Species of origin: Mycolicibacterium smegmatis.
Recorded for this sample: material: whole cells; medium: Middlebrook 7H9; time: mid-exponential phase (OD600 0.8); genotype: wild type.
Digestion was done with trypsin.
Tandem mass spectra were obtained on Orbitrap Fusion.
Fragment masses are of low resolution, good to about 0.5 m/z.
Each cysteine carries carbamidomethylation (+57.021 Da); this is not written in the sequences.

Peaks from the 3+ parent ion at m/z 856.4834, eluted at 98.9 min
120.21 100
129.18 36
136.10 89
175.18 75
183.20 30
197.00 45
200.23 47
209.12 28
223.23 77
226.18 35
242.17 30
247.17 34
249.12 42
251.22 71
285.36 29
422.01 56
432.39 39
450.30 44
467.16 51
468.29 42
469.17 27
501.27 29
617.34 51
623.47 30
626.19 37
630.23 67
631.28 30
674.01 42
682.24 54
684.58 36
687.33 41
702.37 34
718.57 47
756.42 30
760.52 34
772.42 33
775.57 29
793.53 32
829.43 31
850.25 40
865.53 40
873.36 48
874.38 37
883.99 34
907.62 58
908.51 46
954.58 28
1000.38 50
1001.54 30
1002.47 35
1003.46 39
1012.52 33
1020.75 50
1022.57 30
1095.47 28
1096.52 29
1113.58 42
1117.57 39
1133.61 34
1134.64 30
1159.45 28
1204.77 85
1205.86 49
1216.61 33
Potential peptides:
#1 HLGNFPQAFTHLALINAVVHVIR, firm
Mods: none; Formula: C120H187N35O28; Mass error: -0.0 ppm; Protein: Trehalase (MSMEG_4535, A0R0W9); Measured neutral mass: 2566.428 Da; Stretches of unproven order: H1-L2, G3-F5, P6-A8, A13-L14, A17-V18, H20-I22
Fragment matches: 175.18 [y1], 623.47 [y5], 793.53 [y7], 907.62 [y8], 1020.75 [y9], 1204.77 [y11], 1000.38 [y18^2], 1159.45 [y21^2], 251.22 [b2], 285.36 [b5^2], 865.53 [b8], 1012.52 [b9], 1113.58 [b10], 626.19 [b11^2], 1022.57 [b19^2], 775.57 [y7-H2O], 1095.47 [b10-H2O], 1096.52 [b10-NH3], 223.23 [a2], 682.24 [b12^2 or b19^3], 120.21 [immonium F], 1205.86 [y11+i]